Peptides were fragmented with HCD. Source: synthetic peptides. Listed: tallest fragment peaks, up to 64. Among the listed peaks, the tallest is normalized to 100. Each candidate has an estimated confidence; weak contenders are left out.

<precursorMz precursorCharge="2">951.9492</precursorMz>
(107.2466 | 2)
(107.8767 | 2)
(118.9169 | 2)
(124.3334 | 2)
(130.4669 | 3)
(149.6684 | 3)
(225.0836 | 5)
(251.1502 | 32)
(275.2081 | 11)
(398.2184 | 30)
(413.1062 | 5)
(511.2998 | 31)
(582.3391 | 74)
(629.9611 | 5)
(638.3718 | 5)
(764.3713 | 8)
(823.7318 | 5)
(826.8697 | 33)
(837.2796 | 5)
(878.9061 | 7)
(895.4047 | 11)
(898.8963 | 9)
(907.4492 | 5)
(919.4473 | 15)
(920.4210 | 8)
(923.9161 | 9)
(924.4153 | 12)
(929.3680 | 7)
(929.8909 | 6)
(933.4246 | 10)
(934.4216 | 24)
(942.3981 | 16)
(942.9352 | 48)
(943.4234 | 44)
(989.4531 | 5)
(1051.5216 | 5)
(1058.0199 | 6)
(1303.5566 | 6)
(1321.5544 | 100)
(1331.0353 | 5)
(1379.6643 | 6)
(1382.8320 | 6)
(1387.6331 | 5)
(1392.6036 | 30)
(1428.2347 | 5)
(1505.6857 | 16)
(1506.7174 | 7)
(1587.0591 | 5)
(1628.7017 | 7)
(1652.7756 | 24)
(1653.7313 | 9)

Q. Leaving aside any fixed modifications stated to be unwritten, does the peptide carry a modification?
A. None.

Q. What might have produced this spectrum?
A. LHFLAPSEEDEMNDKK 99%

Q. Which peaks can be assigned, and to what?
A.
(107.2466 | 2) [?]
(107.8767 | 2) [?]
(118.9169 | 2) [?]
(124.3334 | 2) [?]
(130.4669 | 3) [?]
(149.6684 | 3) [?]
(225.0836 | 5) [?]
(251.1502 | 32) [b2]
(275.2081 | 11) [y2]
(398.2184 | 30) [b3]
(413.1062 | 5) [?]
(511.2998 | 31) [b4]
(582.3391 | 74) [b5]
(629.9611 | 5) [?]
(638.3718 | 5) [?]
(764.3713 | 8) [y6]
(823.7318 | 5) [?]
(826.8697 | 33) [y14 2+]
(837.2796 | 5) [?]
(878.9061 | 7) [b15 2+]
(895.4047 | 11) [y15 2+]
(898.8963 | 9) [?]
(907.4492 | 5) [?]
(919.4473 | 15) [?]
(920.4210 | 8) [?]
(923.9161 | 9) [?]
(924.4153 | 12) [?]
(929.3680 | 7) [?]
(929.8909 | 6) [?]
(933.4246 | 10) [?]
(934.4216 | 24) [?]
(942.3981 | 16) [?]
(942.9352 | 48) [p-H2O 2+]
(943.4234 | 44) [p-NH3 2+]
(989.4531 | 5) [?]
(1051.5216 | 5) [?]
(1058.0199 | 6) [?]
(1303.5566 | 6) [y11-H2O]
(1321.5544 | 100) [y11]
(1331.0353 | 5) [?]
(1379.6643 | 6) [?]
(1382.8320 | 6) [?]
(1387.6331 | 5) [?]
(1392.6036 | 30) [y12]
(1428.2347 | 5) [?]
(1505.6857 | 16) [y13]
(1506.7174 | 7) [?]
(1587.0591 | 5) [?]
(1628.7017 | 7) [b14]
(1652.7756 | 24) [y14]
(1653.7313 | 9) [?]

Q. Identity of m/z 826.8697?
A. m/z 826.8697 is due to y14 2+, that is, the last 14 residues (FLAPSEEDEMNDKK), charge 2+.

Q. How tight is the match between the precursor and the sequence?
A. Theoretical m/z 951.9487; mass error +0.5 ppm.

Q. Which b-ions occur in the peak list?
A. b2, b3, b4, b5, b14 and b15.

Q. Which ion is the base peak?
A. m/z 1321.5544 represents y11, namely the last 11 residues (PSEEDEMNDKK), charge 1+.